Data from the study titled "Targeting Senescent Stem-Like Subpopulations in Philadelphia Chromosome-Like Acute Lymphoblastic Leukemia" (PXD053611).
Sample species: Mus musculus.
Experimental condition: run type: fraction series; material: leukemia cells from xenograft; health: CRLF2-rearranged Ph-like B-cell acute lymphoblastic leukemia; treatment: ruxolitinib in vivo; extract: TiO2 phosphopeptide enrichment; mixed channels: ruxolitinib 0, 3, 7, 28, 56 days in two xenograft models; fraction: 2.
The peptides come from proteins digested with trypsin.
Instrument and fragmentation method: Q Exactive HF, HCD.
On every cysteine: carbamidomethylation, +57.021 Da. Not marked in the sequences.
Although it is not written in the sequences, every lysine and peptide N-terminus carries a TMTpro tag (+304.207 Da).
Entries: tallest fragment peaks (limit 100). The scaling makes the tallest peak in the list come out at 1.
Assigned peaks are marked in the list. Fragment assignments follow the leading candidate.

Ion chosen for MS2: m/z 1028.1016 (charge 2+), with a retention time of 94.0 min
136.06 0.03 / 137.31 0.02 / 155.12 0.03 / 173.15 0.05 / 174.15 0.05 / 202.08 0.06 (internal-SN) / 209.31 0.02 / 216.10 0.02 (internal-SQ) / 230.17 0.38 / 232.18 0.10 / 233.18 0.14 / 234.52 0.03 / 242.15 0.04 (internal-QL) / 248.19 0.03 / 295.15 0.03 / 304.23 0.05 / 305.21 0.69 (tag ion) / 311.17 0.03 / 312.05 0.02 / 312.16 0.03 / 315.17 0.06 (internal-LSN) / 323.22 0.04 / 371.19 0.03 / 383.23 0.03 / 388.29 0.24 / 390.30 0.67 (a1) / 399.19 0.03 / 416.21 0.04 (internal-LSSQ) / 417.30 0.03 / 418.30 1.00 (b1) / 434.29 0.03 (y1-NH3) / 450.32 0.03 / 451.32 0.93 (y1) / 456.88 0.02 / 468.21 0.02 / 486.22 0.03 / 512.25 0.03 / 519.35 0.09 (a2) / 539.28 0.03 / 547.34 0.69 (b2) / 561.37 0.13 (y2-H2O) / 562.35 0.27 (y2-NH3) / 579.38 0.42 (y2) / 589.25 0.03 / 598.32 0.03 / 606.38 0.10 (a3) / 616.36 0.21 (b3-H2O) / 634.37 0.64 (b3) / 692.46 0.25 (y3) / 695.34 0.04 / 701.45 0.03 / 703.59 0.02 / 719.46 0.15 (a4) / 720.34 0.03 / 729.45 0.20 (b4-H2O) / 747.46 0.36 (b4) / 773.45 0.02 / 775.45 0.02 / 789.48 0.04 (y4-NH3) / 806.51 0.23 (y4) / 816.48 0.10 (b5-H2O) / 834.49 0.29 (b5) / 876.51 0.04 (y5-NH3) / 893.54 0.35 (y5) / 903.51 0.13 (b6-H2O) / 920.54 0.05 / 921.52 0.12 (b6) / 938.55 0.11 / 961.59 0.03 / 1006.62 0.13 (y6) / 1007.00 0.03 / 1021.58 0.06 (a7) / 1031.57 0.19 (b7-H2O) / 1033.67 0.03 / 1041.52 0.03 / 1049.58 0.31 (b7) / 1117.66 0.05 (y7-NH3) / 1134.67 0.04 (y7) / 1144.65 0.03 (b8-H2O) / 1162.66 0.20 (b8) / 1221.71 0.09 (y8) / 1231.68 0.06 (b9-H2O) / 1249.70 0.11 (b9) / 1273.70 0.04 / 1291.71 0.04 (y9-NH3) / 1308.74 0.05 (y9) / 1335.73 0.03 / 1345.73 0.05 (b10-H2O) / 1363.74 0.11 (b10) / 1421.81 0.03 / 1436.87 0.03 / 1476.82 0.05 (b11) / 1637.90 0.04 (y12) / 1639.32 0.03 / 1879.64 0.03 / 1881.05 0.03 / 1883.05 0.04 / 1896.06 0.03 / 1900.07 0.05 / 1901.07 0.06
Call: IESLSSQLSNLQK
Confidence: high, 99%
Monoisotopic mass: 2054.1869 Da
Explained intensity: 80%
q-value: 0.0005
Protein's organism: Mus musculus
Measured neutral mass: 2054.189 Da
Residues the ladder does not order: none